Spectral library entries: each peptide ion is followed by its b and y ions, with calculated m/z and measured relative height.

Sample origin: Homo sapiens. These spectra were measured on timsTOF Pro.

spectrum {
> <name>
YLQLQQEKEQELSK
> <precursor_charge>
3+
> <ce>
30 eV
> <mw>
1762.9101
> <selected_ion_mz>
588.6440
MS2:
  680.36=100 [y11^2+]
  744.39=75 [y12^2+]
  623.82=65 [y10^2+]
  733.37=38 [y6]
  709.35=38 [b11^2+]
  800.93=36 [y13^2+]
  234.14=36 [y2]
  277.15=35 [b2]
  990.51=34 [y8]
  347.23=34 [y3]
  903.46=20 [b7]
  1118.57=17 [y9]
  604.33=14 [y5]
  861.47=4 [y7]
}

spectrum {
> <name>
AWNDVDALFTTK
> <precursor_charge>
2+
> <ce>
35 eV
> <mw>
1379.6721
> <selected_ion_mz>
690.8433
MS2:
  1123.56=100 [y10]
  487.19=87 [b4]
  258.12=85 [b2]
  496.28=81 [y4]
  680.40=65 [y6]
  795.42=58 [y7]
  1009.52=42 [y9]
  609.36=38 [y5]
  894.49=22 [y8]
  248.16=8 [y2]
}

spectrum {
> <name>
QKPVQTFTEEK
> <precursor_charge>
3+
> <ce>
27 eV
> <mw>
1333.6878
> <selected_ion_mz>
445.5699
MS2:
  257.16=100 [b2]
  441.71=98 [y7^2+]
  682.39=90 [b6]
  653.31=79 [y5]
  754.36=55 [y6]
  882.42=48 [y7]
  506.25=45 [y4]
  405.20=37 [y3]
  539.77=8 [y9^2+]
}

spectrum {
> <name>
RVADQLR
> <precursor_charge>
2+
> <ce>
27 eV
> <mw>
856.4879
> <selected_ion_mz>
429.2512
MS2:
  416.26=100 [y3]
  531.29=73 [y4]
  701.39=57 [y6]
  683.38=55 [b6]
  602.33=54 [y5]
  570.30=49 [b5]
  327.21=27 [b3]
  442.24=16 [b4]
}

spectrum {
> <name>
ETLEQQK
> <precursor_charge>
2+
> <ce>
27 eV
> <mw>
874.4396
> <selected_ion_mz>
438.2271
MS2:
  473.22=100 [b4]
  403.23=89 [y3]
  601.28=79 [b5]
  645.36=78 [y5]
  532.27=71 [y4]
  746.40=47 [y6]
}

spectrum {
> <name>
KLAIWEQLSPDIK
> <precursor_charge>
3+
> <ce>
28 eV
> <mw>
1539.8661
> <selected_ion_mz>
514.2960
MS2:
  869.49=100 [b7]
  260.20=79 [y2]
  559.31=73 [y5]
  672.39=69 [y6]
  426.31=59 [b4]
  929.49=58 [y8]
  741.43=56 [b6]
  472.28=52 [y4]
  800.45=27 [y7]
}

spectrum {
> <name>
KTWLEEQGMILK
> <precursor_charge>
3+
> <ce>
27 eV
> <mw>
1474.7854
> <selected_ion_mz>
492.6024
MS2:
  561.34=100 [y5]
  787.40=64 [b6]
  281.18=51 [y5^2+]
  260.20=50 [y2]
  947.49=50 [y8]
  504.32=49 [y4]
  689.40=49 [y6]
  416.23=43 [b3]
  658.36=38 [b5]
  665.35=35 [b11^2+]
  818.44=33 [y7]
  529.31=32 [b4]
}